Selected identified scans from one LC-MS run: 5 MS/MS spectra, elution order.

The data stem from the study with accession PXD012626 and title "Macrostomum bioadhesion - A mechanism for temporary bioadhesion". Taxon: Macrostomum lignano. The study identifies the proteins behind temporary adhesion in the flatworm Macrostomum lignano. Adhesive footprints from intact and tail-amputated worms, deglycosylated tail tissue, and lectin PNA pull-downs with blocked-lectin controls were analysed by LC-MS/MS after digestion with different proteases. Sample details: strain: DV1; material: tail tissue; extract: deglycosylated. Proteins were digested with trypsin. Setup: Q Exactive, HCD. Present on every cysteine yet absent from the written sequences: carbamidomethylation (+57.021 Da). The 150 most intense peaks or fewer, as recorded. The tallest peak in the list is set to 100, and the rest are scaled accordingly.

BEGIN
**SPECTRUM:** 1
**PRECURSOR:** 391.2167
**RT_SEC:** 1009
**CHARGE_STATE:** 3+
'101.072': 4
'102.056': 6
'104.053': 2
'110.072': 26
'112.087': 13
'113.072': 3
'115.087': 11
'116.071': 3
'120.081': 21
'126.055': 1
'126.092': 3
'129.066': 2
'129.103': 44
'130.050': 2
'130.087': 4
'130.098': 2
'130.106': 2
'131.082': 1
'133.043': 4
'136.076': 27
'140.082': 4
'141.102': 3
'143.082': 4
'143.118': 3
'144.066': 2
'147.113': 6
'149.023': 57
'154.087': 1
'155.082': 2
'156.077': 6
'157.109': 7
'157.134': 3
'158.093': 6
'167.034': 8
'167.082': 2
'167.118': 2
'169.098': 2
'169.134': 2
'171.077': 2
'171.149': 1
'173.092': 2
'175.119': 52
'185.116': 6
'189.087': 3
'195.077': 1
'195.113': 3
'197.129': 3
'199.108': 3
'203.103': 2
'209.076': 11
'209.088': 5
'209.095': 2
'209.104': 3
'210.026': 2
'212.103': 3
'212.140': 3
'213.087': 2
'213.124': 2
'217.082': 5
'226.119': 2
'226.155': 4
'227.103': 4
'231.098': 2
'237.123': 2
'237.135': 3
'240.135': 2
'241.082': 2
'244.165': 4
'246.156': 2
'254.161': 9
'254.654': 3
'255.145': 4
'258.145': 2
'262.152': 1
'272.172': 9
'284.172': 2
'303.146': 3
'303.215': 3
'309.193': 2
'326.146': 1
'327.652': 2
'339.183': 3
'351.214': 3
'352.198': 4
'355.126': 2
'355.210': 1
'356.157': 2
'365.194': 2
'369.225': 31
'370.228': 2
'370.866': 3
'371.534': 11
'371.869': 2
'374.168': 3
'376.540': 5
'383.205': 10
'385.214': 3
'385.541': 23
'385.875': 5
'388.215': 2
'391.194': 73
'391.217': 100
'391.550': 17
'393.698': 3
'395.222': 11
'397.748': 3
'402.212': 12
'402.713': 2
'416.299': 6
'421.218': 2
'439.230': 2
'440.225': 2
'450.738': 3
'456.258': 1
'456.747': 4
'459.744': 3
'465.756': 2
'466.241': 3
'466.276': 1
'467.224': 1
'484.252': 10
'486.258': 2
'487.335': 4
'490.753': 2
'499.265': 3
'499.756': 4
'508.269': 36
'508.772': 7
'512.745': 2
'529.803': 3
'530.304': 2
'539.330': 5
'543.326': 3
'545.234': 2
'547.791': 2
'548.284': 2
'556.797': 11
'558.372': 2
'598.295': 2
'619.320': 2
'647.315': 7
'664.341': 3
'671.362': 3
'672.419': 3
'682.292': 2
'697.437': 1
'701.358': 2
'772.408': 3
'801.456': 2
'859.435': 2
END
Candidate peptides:
* RPETYRPPR, probability 99%
Fragment annotation: 391.217 = p^3; 175.119 = y1; 508.269 = y8^2; 369.225 = y3; 136.076 = imm. Y; 385.541 = p-17^3; 391.550 = p^3 isotope; 112.087 = imm. R-17; 402.212 = b6^2; 395.222 = y6^2; 484.252 = b4; 383.205 = b3; 272.172 = y2; 254.161 = b2; 157.109 = y1-18; 508.772 = y8^2 isotope; 647.315 = b5; 185.116 = y3^2; 158.093 = y1-17; 102.056 = imm. E; 385.875 = p-17^3 isotope; 352.198 = y3-17; 499.756 = y8-17^2; 227.103 = int PE; 255.145 = y2-17; 772.408 = y6-17; 393.698 = b6-17^2; 199.108 = int PE-28; 195.113 = int PP; 459.744 = y7^2; 385.214 = p-18^3; 237.135 = b2-17; 351.214 = y3-18; 499.265 = b8^2; 671.362 = y5-17; 254.654 = y4-17^2; 339.183 = y8^3; 450.738 = b7^2; 466.241 = b4-18; 619.320 = a5; 231.098 = int ET; 370.228 = y3 isotope; 365.194 = b3-18; 167.118 = int PP-28; 402.713 = b6^2 isotope; 490.753 = b8-17^2; 421.218 = int TYR; 203.103 = int ET-28; 213.087 = int ET-18; 467.224 = b4-17; 456.258 = a4; 355.210 = a3

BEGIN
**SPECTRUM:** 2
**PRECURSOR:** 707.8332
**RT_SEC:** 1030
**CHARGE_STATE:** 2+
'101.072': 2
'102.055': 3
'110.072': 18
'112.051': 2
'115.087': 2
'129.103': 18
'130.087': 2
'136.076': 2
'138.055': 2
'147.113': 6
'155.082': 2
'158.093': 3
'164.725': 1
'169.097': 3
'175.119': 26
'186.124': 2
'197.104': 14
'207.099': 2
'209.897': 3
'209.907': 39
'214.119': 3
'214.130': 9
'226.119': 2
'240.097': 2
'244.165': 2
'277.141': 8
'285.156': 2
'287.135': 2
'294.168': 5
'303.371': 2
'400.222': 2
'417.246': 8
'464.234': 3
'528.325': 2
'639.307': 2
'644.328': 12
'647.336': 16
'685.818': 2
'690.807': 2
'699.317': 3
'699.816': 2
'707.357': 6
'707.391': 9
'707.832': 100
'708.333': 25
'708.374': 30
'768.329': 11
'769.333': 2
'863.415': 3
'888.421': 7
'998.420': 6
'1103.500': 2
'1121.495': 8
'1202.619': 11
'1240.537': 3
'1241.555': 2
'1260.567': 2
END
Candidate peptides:
* HREETDTELER, probability 99%
Fragment annotation: 707.832 = p^2; 175.119 = y1; 708.333 = p^2 isotope; 110.072 = imm. H; 647.336 = y5; 768.329 = b6; 1121.495 = y9; 277.141 = b2-17; 417.246 = y3; 998.420 = b8; 294.168 = b2; 699.317 = p-17^2; 102.055 = imm. E; 1240.537 = b10; 863.415 = y7; 158.093 = y1-17; 1260.567 = y10-17; 769.333 = b6 isotope; 287.135 = y2-17; 639.307 = y10^2; 699.816 = p-17^2 isotope; 400.222 = y3-17

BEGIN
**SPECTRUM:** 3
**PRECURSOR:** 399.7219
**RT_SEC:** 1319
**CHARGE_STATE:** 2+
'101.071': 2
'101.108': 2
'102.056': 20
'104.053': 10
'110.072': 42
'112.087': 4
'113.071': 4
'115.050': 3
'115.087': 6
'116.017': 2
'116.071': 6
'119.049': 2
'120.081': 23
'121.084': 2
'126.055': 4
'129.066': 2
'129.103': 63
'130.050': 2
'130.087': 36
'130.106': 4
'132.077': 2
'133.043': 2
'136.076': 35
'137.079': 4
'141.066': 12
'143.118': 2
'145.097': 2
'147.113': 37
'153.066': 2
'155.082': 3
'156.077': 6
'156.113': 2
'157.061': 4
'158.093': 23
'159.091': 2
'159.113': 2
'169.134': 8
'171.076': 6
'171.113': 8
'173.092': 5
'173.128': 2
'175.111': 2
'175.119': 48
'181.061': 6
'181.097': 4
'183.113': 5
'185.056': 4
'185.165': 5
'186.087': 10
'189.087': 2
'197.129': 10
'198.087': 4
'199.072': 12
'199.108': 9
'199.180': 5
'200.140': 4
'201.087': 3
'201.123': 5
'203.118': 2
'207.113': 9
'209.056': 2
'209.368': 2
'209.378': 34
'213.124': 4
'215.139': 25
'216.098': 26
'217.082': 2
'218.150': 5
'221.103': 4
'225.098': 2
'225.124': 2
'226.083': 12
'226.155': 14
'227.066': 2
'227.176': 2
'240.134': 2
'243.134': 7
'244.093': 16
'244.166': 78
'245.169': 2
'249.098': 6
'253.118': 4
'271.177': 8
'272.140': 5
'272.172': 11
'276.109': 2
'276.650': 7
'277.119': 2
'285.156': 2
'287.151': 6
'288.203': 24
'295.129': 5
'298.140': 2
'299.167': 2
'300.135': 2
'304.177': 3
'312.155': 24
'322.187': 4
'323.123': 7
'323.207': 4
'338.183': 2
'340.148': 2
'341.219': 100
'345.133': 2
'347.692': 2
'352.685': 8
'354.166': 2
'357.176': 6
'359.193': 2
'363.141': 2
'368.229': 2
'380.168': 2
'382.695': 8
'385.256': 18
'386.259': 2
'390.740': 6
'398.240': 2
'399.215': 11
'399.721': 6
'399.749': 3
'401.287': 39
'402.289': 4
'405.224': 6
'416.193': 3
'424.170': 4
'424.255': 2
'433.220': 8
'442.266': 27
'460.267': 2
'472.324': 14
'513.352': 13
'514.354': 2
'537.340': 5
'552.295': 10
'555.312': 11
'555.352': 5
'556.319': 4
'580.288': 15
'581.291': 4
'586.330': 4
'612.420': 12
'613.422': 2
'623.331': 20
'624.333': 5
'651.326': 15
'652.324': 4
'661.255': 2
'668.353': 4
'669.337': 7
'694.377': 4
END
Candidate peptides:
* NELTPPK, probability 99%
Fragment annotation: 341.219 = y3; 244.166 = y2; 129.103 = y1-18; 147.113 = y1; 130.087 = y1-17; 442.266 = y4; 216.098 = a2; 102.056 = imm. E; 244.093 = b2; 226.155 = y2-18; 226.083 = b2-18; 399.721 = p^2; 357.176 = b3; 537.340 = y5-18; 555.352 = y5; 213.124 = y4-17^2; 323.207 = y3-18; 130.106 = y1-18 isotope; 227.066 = b2-17; 424.255 = y4-18; 101.108 = imm. K; 245.169 = y2 isotope; 340.148 = b3-17

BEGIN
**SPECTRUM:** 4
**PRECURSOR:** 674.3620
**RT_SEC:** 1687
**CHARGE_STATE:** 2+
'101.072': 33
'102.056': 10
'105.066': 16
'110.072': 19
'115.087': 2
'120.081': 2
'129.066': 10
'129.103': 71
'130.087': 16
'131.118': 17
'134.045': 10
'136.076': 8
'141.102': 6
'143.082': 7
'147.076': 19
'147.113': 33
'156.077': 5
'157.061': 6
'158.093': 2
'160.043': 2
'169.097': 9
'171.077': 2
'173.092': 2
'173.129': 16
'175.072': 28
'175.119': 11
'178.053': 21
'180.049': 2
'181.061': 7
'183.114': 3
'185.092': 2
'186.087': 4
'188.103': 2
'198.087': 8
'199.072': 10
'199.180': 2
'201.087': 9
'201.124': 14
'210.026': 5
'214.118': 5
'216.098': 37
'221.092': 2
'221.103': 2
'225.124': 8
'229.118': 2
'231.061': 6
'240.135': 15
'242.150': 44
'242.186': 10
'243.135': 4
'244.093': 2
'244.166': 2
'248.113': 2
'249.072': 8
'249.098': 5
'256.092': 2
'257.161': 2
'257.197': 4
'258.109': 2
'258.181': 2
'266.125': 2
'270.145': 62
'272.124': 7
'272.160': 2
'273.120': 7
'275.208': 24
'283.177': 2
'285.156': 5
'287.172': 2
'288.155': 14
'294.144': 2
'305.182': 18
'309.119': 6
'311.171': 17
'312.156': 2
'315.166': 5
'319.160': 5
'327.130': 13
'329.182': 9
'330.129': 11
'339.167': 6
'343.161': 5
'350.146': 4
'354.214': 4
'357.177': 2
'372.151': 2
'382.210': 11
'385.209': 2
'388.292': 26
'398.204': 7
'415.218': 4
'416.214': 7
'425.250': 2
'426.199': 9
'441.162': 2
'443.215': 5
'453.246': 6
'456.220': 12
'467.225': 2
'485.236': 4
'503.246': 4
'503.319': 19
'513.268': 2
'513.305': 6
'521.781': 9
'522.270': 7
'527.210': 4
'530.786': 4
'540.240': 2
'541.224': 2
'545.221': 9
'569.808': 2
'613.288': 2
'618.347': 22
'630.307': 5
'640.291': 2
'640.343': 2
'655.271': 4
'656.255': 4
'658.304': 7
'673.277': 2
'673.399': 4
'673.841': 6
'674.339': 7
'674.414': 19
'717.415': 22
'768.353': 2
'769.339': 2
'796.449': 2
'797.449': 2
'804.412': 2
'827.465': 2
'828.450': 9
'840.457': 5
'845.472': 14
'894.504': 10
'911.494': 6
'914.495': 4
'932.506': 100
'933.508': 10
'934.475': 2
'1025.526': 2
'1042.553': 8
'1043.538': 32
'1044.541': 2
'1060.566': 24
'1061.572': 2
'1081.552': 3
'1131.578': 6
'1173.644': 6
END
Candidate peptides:
* SSLQSQVDDLKK, probability 99%
Fragment annotation: 932.506 = y8; 129.103 = y1-18; 270.145 = b3-18; 242.150 = int LQ; 216.098 = int QS; 147.113 = y1; 101.072 = imm. Q; 1043.538 = y9-17; 175.072 = b2; 388.292 = y3; 275.208 = y2; 1060.566 = y9; 618.347 = y5; 717.415 = y6; 147.076 = a2; 503.319 = y4; 311.171 = int SLQ-18; 173.129 = int SL-28; 130.087 = y1-17; 288.155 = b3; 201.124 = int SL; 845.472 = y7; 330.129 = int VDD; 933.508 = y8 isotope; 242.186 = int LK; 329.182 = int SLQ; 521.781 = y9-18^2; 828.450 = y7-17; 1042.553 = y9-18; 198.087 = int QS-18; 398.204 = b4-18; 416.214 = b4; 522.270 = y9-17^2; 1173.644 = y10; 231.061 = int DD; 157.061 = b2-18; 443.215 = int VDDL; 315.166 = int SQV; 343.161 = int QVD; 503.246 = b5; 530.786 = y9^2; 914.495 = y8-18; 257.197 = y2-18; 485.236 = b5-18; 183.114 = int SL-18; 229.118 = int DL; 188.103 = int QS-28; 827.465 = y7-18; 258.181 = y2-17; 1061.572 = y9 isotope; 1044.541 = y9-17 isotope

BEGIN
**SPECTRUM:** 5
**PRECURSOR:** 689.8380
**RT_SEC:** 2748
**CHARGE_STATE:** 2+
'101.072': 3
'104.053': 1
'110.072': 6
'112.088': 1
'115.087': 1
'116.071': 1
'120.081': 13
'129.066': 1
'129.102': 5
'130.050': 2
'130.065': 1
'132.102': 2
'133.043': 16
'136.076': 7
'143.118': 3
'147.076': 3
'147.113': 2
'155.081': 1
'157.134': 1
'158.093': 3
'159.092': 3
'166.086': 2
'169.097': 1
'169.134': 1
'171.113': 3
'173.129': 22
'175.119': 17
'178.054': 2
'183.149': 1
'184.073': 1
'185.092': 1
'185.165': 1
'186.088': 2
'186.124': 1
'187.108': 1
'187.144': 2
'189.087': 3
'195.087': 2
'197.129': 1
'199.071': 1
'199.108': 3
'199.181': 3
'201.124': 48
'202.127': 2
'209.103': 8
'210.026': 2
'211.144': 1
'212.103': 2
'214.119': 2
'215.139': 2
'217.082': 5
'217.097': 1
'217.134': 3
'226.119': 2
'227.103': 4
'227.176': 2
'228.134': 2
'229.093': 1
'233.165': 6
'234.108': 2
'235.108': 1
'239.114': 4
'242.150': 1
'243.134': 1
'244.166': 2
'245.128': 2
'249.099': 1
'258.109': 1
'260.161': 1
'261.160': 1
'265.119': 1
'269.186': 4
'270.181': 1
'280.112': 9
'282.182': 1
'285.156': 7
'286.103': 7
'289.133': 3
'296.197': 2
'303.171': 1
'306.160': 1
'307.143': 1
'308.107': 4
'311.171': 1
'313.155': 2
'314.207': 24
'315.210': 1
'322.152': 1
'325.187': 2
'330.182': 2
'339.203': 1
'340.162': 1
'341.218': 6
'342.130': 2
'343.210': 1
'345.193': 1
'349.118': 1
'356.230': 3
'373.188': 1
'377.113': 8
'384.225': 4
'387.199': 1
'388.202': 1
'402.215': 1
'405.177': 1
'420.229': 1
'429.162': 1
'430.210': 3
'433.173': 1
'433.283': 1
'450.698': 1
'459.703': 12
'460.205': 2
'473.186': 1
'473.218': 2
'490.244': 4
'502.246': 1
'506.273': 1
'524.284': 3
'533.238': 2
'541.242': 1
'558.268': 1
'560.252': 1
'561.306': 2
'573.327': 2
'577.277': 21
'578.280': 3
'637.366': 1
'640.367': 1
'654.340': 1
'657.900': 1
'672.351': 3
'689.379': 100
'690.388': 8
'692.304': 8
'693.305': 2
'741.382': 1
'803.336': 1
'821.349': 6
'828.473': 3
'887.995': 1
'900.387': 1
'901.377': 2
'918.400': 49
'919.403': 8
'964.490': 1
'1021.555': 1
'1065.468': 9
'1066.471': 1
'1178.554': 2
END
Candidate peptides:
* SLLFPEDSPSMR, probability 99%
Fragment annotation: 918.400 = y8; 201.124 = b2; 314.207 = b3; 173.129 = a2; 577.277 = y5; 175.119 = y1; 120.081 = imm. F; 459.703 = y8^2; 1065.468 = y9; 919.403 = y8 isotope; 692.304 = y6; 233.165 = int LF-28; 821.349 = y7; 227.103 = int PE; 490.244 = y4; 199.181 = int LL-28; 199.108 = int PE-28; 217.134 = int FP-28; 158.093 = y1-17; 289.133 = y2-17; 578.280 = y5 isotope; 1178.554 = y10; 460.205 = y8^2 isotope; 533.238 = y9^2; 202.127 = b2 isotope; 473.218 = y4-17; 227.176 = int LL; 296.197 = b3-18; 342.130 = int PED; 901.377 = y8-17; 245.128 = int FP; 693.305 = y6 isotope; 261.160 = int LF; 450.698 = y8-18^2; 306.160 = y2; 900.387 = y8-18; 315.210 = b3 isotope; 1066.471 = y9 isotope; 429.162 = int PEDS; 560.252 = y5-17; 112.088 = imm. R-17; 185.092 = int SP; 803.336 = y7-18; 104.053 = imm. M